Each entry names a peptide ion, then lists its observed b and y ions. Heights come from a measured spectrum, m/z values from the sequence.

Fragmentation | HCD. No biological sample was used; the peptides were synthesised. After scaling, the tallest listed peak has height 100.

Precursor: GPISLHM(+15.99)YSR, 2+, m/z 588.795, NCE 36
155.081 100 b2
175.119 12 y1
262.151 6 y2
268.166 10 b3
355.158 14 y5++
355.198 10 b4
411.700 2 y6++
425.214 13 y3
455.216 10 y7++
468.282 2 b5
511.758 2 y8++
560.284 3 y9++
572.250 14 y4
605.341 5 b6
709.309 30 y5
822.393 10 y6
909.425 31 y7
1022.509 10 y8

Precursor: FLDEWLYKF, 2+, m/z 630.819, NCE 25
166.086 11 y1
261.160 32 b2
294.181 25 y2
376.187 12 b3
457.245 19 y3
505.229 7 b4
548.279 3 b8++
557.284 2 y8++
570.329 11 y4
691.309 9 b5
756.408 15 y5
804.393 11 b6
885.451 11 y6
967.456 14 b7
1000.477 100 y7
1095.551 3 b8
1113.562 16 y8

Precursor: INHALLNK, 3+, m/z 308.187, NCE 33
147.113 69 y1
183.100 2 b3++
228.134 15 b2
261.156 100 y2
348.214 19 y6++
365.193 36 b3
374.240 40 y3
405.235 4 y7++
436.230 78 b4
487.324 13 y4
549.314 17 b5
558.361 23 y5

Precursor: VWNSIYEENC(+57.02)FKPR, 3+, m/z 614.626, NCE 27
175.119 1 y1
272.172 18 y2
286.155 38 b2
400.198 6 b3
400.267 4 y3
411.208 2 y6++
475.729 4 y7++
487.230 3 b4
540.251 6 y8++
547.335 3 y4
621.782 45 y9++
678.324 18 y10++
707.366 3 y5
721.840 33 y11++
778.862 100 y12++
821.409 5 y6
871.901 19 y13++
950.451 6 y7
1079.494 7 y8
1242.557 11 y9

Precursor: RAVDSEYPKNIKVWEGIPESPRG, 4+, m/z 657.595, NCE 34
321.664 37 y6++
327.214 1 b3
329.193 5 y3
416.225 20 y4
442.241 10 b4
500.944 1 b13+++
523.767 1 b9++
529.273 5 b5
545.268 16 y5
580.788 5 b10++
605.984 2 b15+++
624.992 6 b16+++
637.330 7 b11++
642.321 100 y6
657.355 28 y17+++
658.315 33 b6
662.686 2 b17+++
701.378 6 b12++
750.912 6 b13++
755.405 3 y7
799.413 1 b21+++
812.426 14 y8
821.379 26 b7
843.952 2 b14++
903.997 2 y16++
936.984 5 b16++
941.469 8 y9
993.526 3 b17++
1046.526 2 b9
1127.548 4 y10
1160.569 1 b10

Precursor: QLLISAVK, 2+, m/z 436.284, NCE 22
147.113 11 y1
242.150 13 b2
246.181 4 y2
259.171 2 y5++
315.713 21 y6++
317.218 7 y3
355.234 5 b3
404.250 100 y4
517.334 49 y5
630.419 53 y6
743.503 4 y7

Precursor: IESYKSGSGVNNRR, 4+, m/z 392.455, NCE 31
175.119 6 y1
243.134 5 b2
358.202 2 y6++
358.864 7 y10+++
401.718 4 y7++
413.218 5 y11+++
430.228 21 y8++
442.229 15 y12+++
473.744 100 y9++
485.243 11 y13+++
537.792 44 y10++
619.323 8 y11++
662.839 2 y12++

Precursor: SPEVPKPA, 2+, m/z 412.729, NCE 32
185.092 30 b2
187.108 100 y2
206.631 4 y4++
314.135 35 b3
315.203 8 y3
369.213 34 y7++
412.255 40 y4
413.203 5 b4
511.324 16 y5
640.366 13 y6
737.419 3 y7

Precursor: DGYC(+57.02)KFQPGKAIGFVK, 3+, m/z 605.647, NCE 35
147.113 100 y1
173.056 15 b2
197.128 10 y3++
246.181 29 y2
336.119 16 b3
381.747 5 y7++
386.160 2 b6++
393.250 5 y3
410.258 2 y8++
450.189 3 b7++
450.271 30 y4
458.784 53 y9++
496.150 14 b4
563.355 18 y5
596.348 7 y11++
624.245 10 b5
626.793 7 b11++
634.392 41 y6
660.395 17 y12++
683.335 2 b12++
711.845 3 b13++
740.411 26 y13++
762.487 8 y7
771.313 20 b6
785.380 3 b14++
819.509 16 y8
821.942 5 y14++
850.453 6 y15++
899.372 21 b7
916.561 43 y9
1044.620 2 y10
1053.446 4 b9
1191.688 3 y11

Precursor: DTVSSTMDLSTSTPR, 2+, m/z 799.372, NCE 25
217.082 24 b2
272.172 42 y2
316.150 23 b3
373.219 27 y3
403.182 23 b4
460.251 10 y4
561.299 33 y5
648.331 63 y6
761.415 25 y7
876.442 76 y8
1007.483 65 y9
1108.530 51 y10
1195.562 65 y11
1282.594 100 y12

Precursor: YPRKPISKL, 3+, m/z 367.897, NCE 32
132.102 39 y1
260.197 46 y2
261.123 3 b2
279.186 16 y5++
321.690 11 b5++
347.229 56 y3
378.232 5 b6++
417.224 16 b3
421.285 5 y7++
421.748 5 b7++
460.313 13 y4
469.811 100 y8++
485.795 12 b8++
545.319 59 b4
557.366 16 y5
685.461 6 y6
755.456 18 b6
842.488 4 b7

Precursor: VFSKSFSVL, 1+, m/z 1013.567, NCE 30
247.144 31 b2
334.176 45 b3
462.271 32 b4
549.303 100 b5
680.398 23 y6
696.372 45 b6
767.430 40 y7
783.404 54 b7
882.472 55 b8

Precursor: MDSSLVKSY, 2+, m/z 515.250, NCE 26
182.081 19 y1
247.075 72 b2
269.113 18 y2
334.107 13 b3
392.216 3 y7++
397.208 43 y3
421.139 4 b4
424.713 3 b8++
496.277 34 y4
534.223 7 b5
609.361 24 y5
633.291 7 b6
696.393 26 y6
761.386 1 b7
783.425 100 y7
848.418 10 b8
898.452 69 y8